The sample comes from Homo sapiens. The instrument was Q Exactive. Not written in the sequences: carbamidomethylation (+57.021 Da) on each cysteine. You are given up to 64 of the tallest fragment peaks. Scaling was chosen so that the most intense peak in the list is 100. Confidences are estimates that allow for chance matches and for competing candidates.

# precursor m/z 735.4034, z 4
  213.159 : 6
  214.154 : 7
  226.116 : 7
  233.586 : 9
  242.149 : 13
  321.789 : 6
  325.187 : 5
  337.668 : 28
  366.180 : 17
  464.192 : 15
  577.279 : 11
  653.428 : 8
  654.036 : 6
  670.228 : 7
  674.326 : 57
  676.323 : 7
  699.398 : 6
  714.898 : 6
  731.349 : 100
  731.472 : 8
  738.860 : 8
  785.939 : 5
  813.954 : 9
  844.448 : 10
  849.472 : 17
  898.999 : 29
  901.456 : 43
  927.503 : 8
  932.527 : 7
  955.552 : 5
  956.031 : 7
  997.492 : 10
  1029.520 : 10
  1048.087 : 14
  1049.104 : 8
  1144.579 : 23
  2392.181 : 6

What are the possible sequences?
AGPVYSHTLAFKLQLAVLQGLGPLCER [0.99]

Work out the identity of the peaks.
y3	464.19
y4	577.28
y5	674.33
y5^2+	337.67
y6	731.35
y6^2+	366.18
y7	844.45
y8	901.46
y9	1029.52
b3	226.12
b4	325.19
b11	1144.58
b15^2+	813.95
b16^2+	849.47
b17^2+	899.00
b18^2+	955.55
b20^2+	1048.09
internal-VL	213.16
internal-LQ-CO	214.15
internal-LQ	242.15

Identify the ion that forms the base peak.
Peak at m/z 731.349, assigned y6: the last 6 residues (GPLCER), charge 1+.